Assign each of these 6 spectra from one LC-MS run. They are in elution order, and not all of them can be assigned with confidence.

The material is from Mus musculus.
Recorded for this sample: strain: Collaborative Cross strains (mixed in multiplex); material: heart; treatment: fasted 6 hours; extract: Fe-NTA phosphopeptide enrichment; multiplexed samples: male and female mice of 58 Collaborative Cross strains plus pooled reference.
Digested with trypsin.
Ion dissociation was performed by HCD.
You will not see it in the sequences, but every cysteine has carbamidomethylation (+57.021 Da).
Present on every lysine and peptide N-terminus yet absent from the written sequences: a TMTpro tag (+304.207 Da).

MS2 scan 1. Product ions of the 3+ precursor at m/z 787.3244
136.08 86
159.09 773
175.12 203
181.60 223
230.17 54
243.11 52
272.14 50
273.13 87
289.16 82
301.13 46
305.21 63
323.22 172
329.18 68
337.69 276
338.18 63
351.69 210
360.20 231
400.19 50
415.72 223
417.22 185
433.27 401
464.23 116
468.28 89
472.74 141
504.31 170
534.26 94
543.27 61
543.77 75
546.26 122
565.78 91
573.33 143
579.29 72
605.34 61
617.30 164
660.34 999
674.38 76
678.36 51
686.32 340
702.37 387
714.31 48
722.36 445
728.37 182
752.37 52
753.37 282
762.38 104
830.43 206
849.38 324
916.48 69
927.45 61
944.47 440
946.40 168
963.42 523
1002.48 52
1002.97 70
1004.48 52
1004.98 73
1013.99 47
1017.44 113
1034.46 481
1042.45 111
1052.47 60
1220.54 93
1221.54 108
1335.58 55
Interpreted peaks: 136.08 is immonium Y, 159.09 is immonium W, 175.12 is y1, 243.11 is internal QN, 272.14 is y2-NH3, 273.13 is internal NW-CO, 289.16 is y2, 301.13 is internal NW, 305.21 is intact tag, 400.19 is y3-NH3, 417.22 is y3, 433.27 is b1, 504.31 is b2, 546.26 is y4, 573.33 is b3-H3PO4, 617.30 is y5, 686.32 is y6-H3PO4, 702.37 is b4-H3PO4, 830.43 is b5-H3PO4, 849.38 is y7-H3PO4, 944.47 is b6-H3PO4, 963.42 is y8-H3PO4, 1034.46 is y9-H3PO4, 1042.45 is b6, 1220.54 is y10-H3PO4, 1221.54 is y10-H3PO4 13C
Top hit: QAS(+79.97)EQNWANYS(+79.97)AEQNR
Probability: 99%
PTMs: phosphorylation on S3 and phosphorylation on S11
Calculated monoisotopic mass: 2358.9592 Da
Precursor mass error: -3.3 ppm
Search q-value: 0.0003

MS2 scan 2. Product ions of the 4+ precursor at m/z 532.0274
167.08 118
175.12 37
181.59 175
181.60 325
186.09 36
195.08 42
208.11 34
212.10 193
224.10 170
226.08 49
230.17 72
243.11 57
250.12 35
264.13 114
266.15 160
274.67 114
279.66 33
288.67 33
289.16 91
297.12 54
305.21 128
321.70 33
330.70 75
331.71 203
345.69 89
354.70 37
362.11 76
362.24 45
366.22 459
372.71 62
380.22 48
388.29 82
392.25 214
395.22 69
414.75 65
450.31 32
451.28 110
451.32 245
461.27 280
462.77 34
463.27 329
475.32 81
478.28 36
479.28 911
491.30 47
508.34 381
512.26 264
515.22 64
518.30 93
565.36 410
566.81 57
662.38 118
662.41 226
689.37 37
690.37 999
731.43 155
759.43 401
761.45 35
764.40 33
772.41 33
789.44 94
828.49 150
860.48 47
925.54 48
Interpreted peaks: 186.09 is internal AN, 212.10 is internal PN, 243.11 is internal NQ, 274.67 is y3-NH3²⁺, 305.21 is intact tag, 331.71 is y4²⁺, 362.11 is internal PPS(+79.97), 366.22 is y5-H3PO4²⁺, 392.25 is b1, 414.75 is y6-H3PO4²⁺, 451.28 is a2, 451.32 is y1, 461.27 is b2-H2O, 463.27 is y7-H3PO4²⁺, 479.28 is b2, 508.34 is y2, 512.26 is y7²⁺, 565.36 is y3, 662.38 is a4, 662.41 is y4, 690.37 is b4, 731.43 is y5-H3PO4, 761.45 is a5, 772.41 is b5-NH3, 789.44 is b5, 828.49 is y6-H3PO4, 860.48 is b6, 925.54 is y7-H3PO4
Top hit: SSPNVANQPPS(+79.97)PGGK
Probability: 99%
PTMs: phosphorylation on S11
Calculated monoisotopic mass: 2124.0862 Da
Precursor mass error: -2.7 ppm
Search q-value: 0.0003

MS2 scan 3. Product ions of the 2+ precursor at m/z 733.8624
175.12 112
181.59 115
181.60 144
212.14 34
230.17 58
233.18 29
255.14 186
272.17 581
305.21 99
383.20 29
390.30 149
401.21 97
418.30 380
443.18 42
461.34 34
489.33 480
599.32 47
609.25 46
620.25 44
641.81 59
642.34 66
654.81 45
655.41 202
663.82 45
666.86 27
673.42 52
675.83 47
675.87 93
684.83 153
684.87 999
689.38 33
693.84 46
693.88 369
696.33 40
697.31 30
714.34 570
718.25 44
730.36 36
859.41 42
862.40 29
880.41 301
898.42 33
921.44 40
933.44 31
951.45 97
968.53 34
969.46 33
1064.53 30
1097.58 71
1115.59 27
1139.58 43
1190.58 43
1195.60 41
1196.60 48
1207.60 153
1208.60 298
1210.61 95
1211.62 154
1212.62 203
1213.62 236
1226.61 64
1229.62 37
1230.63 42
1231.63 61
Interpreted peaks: 175.12 is y1, 255.14 is y2-NH3, 272.17 is y2, 305.21 is intact tag, 383.20 is y3-H2O, 390.30 is a1, 401.21 is y3, 418.30 is b1, 443.18 is internal PSEE, 461.34 is a2, 489.33 is b2, 655.41 is b4-H3PO4, 684.87 is prec-H3PO4²⁺, 696.33 is y6-H2O, 697.31 is y6-NH3, 714.34 is y6, 880.41 is y8-H3PO4, 951.45 is y9-H3PO4, 968.53 is b7-H3PO4, 1097.58 is b8-H3PO4
Top hit: LAPS(+79.97)PSEEPR
Probability: 98%
PTMs: phosphorylation on S4
Calculated monoisotopic mass: 1465.7139 Da
Precursor mass error: -2.5 ppm
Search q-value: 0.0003

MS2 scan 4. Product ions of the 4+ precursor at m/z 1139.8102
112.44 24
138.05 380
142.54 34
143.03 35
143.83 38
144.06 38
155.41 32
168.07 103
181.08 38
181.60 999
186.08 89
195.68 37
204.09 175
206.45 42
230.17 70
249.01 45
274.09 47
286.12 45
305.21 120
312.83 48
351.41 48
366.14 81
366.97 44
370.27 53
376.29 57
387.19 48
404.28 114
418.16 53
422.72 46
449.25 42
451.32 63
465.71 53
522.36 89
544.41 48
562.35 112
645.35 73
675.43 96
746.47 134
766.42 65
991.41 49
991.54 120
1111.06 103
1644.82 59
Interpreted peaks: 305.21 is intact tag, 376.29 is a1, 404.28 is b1, 451.32 is y1, 522.36 is y2, 562.35 is b3, 675.43 is b4, 746.47 is b5, 766.42 is y4, 991.54 is y6
Top hit: VSALAGPSS(+79.97)DDENEEESKPEKEDEPQEDAK
Probability: 30%
Close rivals: VSALAGPS(+79.97)SDDENEEESKPEKEDEPQEDAK, probability 30%; VSALAGPSSDDENEEES(+79.97)KPEKEDEPQEDAK, probability 30%
The site of the modification is ambiguous.

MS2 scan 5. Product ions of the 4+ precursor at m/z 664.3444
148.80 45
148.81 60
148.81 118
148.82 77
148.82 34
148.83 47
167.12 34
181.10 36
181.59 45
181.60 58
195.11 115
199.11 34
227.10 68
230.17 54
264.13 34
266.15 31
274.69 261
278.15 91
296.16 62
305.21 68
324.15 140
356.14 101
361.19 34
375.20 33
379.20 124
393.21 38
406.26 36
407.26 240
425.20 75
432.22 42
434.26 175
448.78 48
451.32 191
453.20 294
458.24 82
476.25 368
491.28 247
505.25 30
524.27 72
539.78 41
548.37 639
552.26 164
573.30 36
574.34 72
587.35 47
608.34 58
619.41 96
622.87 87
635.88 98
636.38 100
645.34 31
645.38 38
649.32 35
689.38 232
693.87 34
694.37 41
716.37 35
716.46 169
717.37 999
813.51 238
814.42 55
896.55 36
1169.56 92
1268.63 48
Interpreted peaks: 167.12 is internal PP-CO, 181.10 is internal PT-H2O, 195.11 is internal PP, 199.11 is internal PT, 227.10 is internal PE, 266.15 is internal PPA, 274.69 is y2²⁺, 278.15 is internal PPT-H2O, 296.16 is internal PPT, 305.21 is intact tag, 324.15 is internal PEP, 356.14 is internal PEE, 393.21 is internal PPPT, 406.26 is a1, 407.26 is y5²⁺, 434.26 is b1, 448.78 is y6-H3PO4²⁺, 451.32 is y1, 453.20 is internal EPPE, 491.28 is b2, 539.78 is y7-NH3²⁺, 548.37 is y2, 552.26 is internal PPEEV, 619.41 is y3, 645.34 is y9²⁺, 649.32 is internal PPEEVP, 689.38 is a4, 693.87 is y10²⁺, 694.37 is y10²⁺ 13C, 716.46 is y4, 717.37 is b4, 813.51 is y5, 814.42 is b5, 896.55 is y6-H3PO4, 1169.56 is b8, 1268.63 is b9
Top hit: EGPEPPEEVPPPTT(+79.97)PPAPK
Probability: 98%
PTMs: phosphorylation on T14
Calculated monoisotopic mass: 2653.3537 Da
Precursor mass error: -2.0 ppm

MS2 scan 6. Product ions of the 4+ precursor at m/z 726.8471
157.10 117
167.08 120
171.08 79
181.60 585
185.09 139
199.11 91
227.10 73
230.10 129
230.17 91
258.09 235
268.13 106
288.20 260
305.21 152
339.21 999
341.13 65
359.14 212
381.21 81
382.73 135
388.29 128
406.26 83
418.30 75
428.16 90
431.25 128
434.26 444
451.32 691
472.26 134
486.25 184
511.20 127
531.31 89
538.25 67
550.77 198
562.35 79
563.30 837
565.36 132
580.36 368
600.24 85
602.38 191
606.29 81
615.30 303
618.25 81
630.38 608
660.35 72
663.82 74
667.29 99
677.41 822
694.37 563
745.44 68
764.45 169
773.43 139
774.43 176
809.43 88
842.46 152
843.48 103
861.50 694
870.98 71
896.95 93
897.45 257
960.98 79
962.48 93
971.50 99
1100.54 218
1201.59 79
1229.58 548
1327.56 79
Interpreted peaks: 157.10 is internal PS-CO, 167.08 is internal PS-H2O, 185.09 is internal PS, 199.11 is internal EP-CO, 227.10 is internal EP, 230.10 is internal PC-CO, 258.09 is internal PC, 305.21 is intact tag, 339.21 is y3²⁺, 341.13 is internal PCT-H2O, 359.14 is internal PCT, 381.21 is internal VPSP, 382.73 is y4²⁺, 406.26 is a1, 431.25 is y5²⁺, 434.26 is b1, 451.32 is y1, 562.35 is y2-H2O, 563.30 is b2, 580.36 is y2, 618.25 is internal PCTSTA, 660.35 is b3, 677.41 is y3, 745.44 is a4, 764.45 is y4, 773.43 is b4, 842.46 is b5-H3PO4, 843.48 is y5-H2O, 861.50 is y5, 971.50 is b6-H3PO4, 1100.54 is b7-H3PO4, 1229.58 is b8-H3PO4, 1327.56 is b8
Top hit: EEPLS(+79.97)EEEPCTSTAVPSPEK
Probability: 99%
PTMs: phosphorylation on S5
Calculated monoisotopic mass: 2903.3644 Da
Precursor mass error: -1.8 ppm
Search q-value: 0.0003